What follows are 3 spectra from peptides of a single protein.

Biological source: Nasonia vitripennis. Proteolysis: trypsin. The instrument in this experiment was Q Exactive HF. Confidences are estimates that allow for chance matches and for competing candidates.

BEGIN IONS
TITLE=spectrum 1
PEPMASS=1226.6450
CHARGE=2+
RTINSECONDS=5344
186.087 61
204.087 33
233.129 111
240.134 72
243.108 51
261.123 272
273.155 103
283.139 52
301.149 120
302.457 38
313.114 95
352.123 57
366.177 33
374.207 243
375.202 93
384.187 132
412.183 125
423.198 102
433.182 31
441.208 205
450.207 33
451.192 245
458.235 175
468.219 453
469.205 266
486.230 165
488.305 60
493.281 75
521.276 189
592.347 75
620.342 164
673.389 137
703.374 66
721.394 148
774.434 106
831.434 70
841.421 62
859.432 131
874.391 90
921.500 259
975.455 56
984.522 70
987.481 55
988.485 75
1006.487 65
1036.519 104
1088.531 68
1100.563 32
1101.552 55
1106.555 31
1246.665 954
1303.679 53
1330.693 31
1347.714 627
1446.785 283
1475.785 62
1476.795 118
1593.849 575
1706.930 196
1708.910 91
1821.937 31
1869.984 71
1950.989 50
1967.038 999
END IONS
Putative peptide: GQGSGVPYIFVTPLDFTGQDLIK [firm]
Fragment matches:
mz,ion
186.09,b2
233.13,internal PY-CO
243.11,b3
261.12,internal PY
301.15,internal GSGV
313.11,b4-NH3
374.21,internal PYI
458.24,a6
468.22,b6-H2O
469.21,b6-NH3
486.23,b6
488.31,y4
521.28,internal PYIF
620.34,internal PYIFV
673.39,y6
721.39,internal PYIFVT
774.43,y7
831.43,a9
841.42,b9-H2O
859.43,b9
921.50,y8
988.49,b10-H2O
1006.49,b10
1036.52,y9
1088.53,b11-NH3
1246.67,y11
1303.68,b13
1330.69,y12-NH3
1347.71,y12
1446.79,y13
1593.85,y14
1706.93,y15
1869.98,y16
1967.04,y17

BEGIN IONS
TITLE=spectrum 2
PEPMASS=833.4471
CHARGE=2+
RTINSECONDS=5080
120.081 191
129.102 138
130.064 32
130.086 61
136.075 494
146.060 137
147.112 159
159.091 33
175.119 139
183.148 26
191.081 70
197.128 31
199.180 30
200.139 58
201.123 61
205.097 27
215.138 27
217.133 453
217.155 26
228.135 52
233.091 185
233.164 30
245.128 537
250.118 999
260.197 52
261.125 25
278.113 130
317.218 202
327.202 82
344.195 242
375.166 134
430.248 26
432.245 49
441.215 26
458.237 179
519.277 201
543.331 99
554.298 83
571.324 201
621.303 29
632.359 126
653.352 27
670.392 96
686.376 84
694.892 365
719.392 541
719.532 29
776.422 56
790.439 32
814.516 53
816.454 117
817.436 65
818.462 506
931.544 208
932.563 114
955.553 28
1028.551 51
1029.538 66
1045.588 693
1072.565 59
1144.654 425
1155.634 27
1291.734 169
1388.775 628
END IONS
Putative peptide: NYPFVNLVSLSDGLK [firm]
Fragment matches:
mz,ion
120.08,immonium F
129.10,y1-H2O
130.09,y1-NH3
136.08,immonium Y
147.11,y1
200.14,internal NL-CO
201.12,internal SL
217.13,internal PF-CO
228.14,internal NL
245.13,internal PF
250.12,a2
260.20,y2
261.13,internal YP
278.11,b2
317.22,y3
327.20,internal VNL
344.20,internal PFV
375.17,b3
432.25,y4
458.24,internal PFVN
519.28,y5
571.32,internal PFVNL
621.30,b5
632.36,y6
670.39,internal PFVNLV
686.38,y13-NH3²⁺
694.89,y13²⁺
719.39,y7
776.42,y14²⁺
818.46,y8
931.54,y9
1045.59,y10
1144.65,y11
1291.73,y12
1388.78,y13

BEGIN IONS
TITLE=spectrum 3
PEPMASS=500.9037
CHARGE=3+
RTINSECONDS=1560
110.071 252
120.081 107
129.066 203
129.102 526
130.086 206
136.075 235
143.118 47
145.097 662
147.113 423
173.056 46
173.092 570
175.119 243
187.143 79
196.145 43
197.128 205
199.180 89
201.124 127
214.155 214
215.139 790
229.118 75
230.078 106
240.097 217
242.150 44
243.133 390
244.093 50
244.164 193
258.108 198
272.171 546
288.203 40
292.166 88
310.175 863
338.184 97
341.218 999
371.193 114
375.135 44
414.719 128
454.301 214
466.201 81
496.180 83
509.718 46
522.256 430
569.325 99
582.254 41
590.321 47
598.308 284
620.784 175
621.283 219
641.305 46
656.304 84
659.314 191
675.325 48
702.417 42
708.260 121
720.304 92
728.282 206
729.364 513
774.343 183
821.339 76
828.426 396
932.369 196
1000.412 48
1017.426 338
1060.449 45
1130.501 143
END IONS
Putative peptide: IEQINEDHPDYK [firm]
Fragment matches:
mz,ion
110.07,immonium H
129.10,y1-H2O
130.09,y1-NH3
136.08,immonium Y
147.11,y1
215.14,a2
243.13,b2
292.17,y2-H2O
310.18,y2
371.19,b3
496.18,internal NEDH
522.26,y4
620.78,y10-H2O²⁺
621.28,y10-H2O²⁺ 13C
641.31,y5-H2O
659.31,y5
774.34,y6
1017.43,y8
1130.50,y9

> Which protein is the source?
CREG-like beta-barrel domain-containing protein (100115369, A0A7M7LUG3).

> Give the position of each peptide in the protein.
NYPFVNLVSLSDGLK (59-73), GQGSGVPYIFVTPLDFTGQDLIK (74-96), IEQINEDHPDYK (133-144).

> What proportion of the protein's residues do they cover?
They account for 50 of the protein's 209 residues (24%).